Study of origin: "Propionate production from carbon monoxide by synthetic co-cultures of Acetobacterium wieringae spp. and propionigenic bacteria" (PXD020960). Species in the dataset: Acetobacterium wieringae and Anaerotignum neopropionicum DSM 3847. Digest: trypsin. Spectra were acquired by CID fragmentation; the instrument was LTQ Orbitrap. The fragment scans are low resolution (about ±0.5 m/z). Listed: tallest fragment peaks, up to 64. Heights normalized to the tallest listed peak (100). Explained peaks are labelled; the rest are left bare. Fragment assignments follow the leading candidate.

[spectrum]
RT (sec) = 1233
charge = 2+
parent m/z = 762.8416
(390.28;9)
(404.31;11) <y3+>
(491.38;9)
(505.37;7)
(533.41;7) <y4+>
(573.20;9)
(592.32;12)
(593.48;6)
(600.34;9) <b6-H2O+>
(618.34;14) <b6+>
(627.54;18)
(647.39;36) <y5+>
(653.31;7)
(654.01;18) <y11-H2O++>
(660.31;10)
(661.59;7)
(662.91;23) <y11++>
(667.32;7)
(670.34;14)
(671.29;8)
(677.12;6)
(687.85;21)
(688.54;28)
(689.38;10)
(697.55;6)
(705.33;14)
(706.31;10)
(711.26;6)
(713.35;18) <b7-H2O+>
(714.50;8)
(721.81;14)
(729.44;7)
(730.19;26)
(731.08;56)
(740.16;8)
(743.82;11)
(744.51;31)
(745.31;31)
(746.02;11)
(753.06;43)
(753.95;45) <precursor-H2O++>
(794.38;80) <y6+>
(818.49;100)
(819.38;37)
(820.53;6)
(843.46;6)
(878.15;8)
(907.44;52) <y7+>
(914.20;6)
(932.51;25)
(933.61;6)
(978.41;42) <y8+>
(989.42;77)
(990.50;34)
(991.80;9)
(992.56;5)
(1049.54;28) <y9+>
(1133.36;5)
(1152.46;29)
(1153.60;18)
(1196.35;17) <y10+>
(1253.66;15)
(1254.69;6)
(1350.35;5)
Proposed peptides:
- LSQM(ox)AAIM(ox)NENDR (prob. 99%)
Theoretical neutral mass: 1523.6708 Da
Intensity explained: 32%
Backbone bonds with an ion: 9 of 12
Order not shown by the fragments: L1-S2, N11-R13